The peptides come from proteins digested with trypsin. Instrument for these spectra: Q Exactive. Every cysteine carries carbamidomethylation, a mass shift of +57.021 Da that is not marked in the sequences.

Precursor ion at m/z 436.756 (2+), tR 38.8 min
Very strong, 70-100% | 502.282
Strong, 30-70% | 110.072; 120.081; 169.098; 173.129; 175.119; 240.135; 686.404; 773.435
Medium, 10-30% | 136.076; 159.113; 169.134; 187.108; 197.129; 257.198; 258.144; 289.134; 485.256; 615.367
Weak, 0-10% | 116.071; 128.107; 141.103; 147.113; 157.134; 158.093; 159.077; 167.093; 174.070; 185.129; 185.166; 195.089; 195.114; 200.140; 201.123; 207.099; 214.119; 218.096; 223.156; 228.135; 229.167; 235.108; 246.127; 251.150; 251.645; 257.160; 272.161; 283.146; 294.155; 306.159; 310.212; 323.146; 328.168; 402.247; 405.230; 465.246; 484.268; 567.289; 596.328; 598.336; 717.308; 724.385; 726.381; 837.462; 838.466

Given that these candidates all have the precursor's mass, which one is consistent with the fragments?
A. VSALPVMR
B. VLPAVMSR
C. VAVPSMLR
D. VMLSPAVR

Selected: A, VSALPVMR.

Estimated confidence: 99%
Peak assignments: 157.134 internal AL-CO | 158.093 y1-NH3 | 159.077 internal SA | 159.113 a2 | 169.098 b2-H2O | 169.134 internal PV-CO | 175.119 y1 | 185.129 internal AL | 187.108 b2 | 197.129 internal PV | 240.135 b3-H2O | 251.645 y4^2+ | 258.144 b3 | 272.161 internal SAL | 289.134 y2-NH3 | 306.159 y2 | 310.212 internal LPV | 328.168 internal PVM | 405.230 y3 | 484.268 y4-H2O | 485.256 y4-NH3 | 502.282 y4 | 598.336 y5-NH3 | 615.367 y5 | 686.404 y6 | 773.435 y7